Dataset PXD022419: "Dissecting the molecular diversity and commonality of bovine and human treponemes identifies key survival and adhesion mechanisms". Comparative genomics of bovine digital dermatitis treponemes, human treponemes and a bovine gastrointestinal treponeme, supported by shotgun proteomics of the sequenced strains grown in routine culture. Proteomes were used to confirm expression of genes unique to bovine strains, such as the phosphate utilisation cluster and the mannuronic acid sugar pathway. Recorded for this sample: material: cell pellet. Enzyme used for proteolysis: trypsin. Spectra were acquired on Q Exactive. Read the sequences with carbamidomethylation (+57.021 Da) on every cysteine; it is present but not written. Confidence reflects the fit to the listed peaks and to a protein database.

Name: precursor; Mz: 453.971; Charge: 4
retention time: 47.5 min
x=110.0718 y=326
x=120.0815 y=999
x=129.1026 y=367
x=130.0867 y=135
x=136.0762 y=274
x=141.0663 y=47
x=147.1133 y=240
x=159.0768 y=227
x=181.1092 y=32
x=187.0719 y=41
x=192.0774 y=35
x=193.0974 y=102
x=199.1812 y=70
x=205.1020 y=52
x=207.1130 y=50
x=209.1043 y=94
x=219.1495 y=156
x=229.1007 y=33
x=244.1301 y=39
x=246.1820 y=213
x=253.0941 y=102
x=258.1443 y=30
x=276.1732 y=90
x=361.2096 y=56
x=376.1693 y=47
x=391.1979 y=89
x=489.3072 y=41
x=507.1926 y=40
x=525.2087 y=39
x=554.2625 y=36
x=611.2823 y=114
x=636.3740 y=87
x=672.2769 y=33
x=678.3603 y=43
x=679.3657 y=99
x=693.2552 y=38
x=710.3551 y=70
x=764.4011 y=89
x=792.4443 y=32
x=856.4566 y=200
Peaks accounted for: y_1 +K (147.1133), y_2 +V (246.1820), y_3 +D (361.2096), y_3 2+ (181.1092), y_4 +K (489.3072), y_5 +F (636.3740), y_7 +GY (856.4566), b_2 +DA (187.0719), y_1-H2O (129.1026), y_1-NH3 (130.0867), b_8-H2O (693.2552), a_2 (159.0768), internal AH (209.1043), internal KD (244.1301), internal HD (253.0941), internal FK (276.1732), internal FKD (391.1979), internal YFKD (554.2625), Imm-H (110.0718), Imm-F (120.0815), Imm-Y (136.0762)
Assignment: DAAHDGGSFVGYFKDVK (90%)
Modified residues: none | Theoretical neutral mass: 1811.8479 Da | Share of listed intensity explained: 76% | Cleavages seen: 7 of 16 | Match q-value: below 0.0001 | From protein: Flagellar filament outer layer protein (HMPREF9195_02104, A0AA87TE87) | Protein positions: 264-280 | Measured neutral mass: 1811.855 Da | Residues the ladder does not order: D1-A2, A3-V10, G11-Y12